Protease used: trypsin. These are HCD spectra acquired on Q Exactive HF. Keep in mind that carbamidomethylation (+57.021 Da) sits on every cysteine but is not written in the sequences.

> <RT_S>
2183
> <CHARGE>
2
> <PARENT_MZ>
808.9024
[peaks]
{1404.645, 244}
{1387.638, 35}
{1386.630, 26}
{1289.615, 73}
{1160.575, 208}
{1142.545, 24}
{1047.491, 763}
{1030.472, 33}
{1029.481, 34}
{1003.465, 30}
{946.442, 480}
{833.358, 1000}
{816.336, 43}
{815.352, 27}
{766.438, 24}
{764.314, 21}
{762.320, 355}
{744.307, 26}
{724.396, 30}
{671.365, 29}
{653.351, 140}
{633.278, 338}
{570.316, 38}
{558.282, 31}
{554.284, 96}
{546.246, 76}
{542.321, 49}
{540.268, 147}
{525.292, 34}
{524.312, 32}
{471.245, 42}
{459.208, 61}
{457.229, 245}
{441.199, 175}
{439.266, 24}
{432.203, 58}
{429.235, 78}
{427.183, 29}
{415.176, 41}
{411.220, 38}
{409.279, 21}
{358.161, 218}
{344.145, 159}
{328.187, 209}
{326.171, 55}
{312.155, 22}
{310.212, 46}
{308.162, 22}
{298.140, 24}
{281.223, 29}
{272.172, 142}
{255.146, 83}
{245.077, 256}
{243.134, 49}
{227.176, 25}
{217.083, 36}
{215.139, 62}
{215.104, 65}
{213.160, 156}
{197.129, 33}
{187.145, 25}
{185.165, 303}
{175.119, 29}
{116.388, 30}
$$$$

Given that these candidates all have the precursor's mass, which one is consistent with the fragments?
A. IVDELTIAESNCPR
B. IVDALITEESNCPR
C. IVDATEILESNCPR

Option A: IVDELTIAESNCPR. b and y ions matched in the spectrum: 17 for A, 10 for B and 10 for C.

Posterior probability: 99%
Fragment annotation: 175.12 = y1, 272.17 = y2, 432.20 = y3, 546.25 = y4, 633.28 = y5, 762.32 = y6, 833.36 = y7, 946.44 = y8, 1047.49 = y9, 1160.58 = y10, 1289.62 = y11, 1404.65 = y12, 213.16 = b2, 328.19 = b3, 457.23 = b4, 570.32 = b5, 671.37 = b6, 255.15 = y2-NH3, 415.18 = y3-NH3, 744.31 = y6-H2O, 815.35 = y7-H2O, 816.34 = y7-NH3, 1029.48 = y9-H2O, 1030.47 = y9-NH3, 1386.63 = y12-H2O, 653.35 = b6-H2O, 766.44 = b7-H2O, 185.17 = a2, 429.24 = a4, 542.32 = a5, 187.15 = LT-CO internal, 197.13 = LT-H2O internal, 215.10 = VD internal, 215.14 = LT internal, 217.08 = ES internal, 243.13 = EL internal, 245.08 = DE internal, 344.15 = VDE internal, 358.16 = DEL internal, 459.21 = DELT internal, 1387.64 = y12-H2O isotope